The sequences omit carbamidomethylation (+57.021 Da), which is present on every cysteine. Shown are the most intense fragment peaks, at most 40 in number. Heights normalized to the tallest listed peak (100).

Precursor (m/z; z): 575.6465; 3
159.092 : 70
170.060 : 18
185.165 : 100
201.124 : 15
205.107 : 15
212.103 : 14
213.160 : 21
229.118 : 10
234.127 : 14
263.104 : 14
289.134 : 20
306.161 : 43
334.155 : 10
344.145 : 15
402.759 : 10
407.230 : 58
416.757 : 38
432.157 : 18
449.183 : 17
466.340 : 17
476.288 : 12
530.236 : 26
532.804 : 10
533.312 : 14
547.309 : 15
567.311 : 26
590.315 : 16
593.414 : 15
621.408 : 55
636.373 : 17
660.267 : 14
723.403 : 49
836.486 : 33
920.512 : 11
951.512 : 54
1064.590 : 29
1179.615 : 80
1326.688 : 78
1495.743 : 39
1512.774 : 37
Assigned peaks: 159.092 [immonium W], 185.165 [a2], 201.124 [internal LS], 213.160 [b2], 229.118 [internal DL], 263.104 [internal FD], 306.161 [internal WF-CO], 334.155 [internal WF], 344.145 [internal DLD], 407.230 [y3], 449.183 [internal WFD], 532.804 [y9²⁺], 590.315 [y10²⁺], 636.373 [y5], 723.403 [y6], 836.486 [y7], 951.512 [y8], 1064.590 [y9], 1179.615 [y10], 1326.688 [y11], 1495.743 [y12-NH3], 1512.774 [y12]
Proposed peptide: LVWFDLDLSTKPYK
How sure: 99%
Runners-up: none
PTMs: none | Formula: C84H125N17O22 | Monoisotopic mass: 1723.9185 Da | Intensity explained: 70% | Protein match: Ribosome biogenesis protein BOP1 (Bop1, P97452) | Protein's organism: Mus musculus

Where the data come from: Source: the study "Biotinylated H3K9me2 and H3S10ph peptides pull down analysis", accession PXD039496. Sample organism: Mus musculus. Conditions of this sample: strain: EGFP-SSC cell line; material: spermatogonial stem cell lysate; treatment: H3S10ph peptide bait; time: 48 h differentiation co-culture; extract: biotin-streptavidin peptide pull-down, on-bead digest. Proteins were proteolysed with trypsin. The mass spectrometer was Orbitrap Fusion Lumos. Note that fragments of known charge are reported as if singly charged.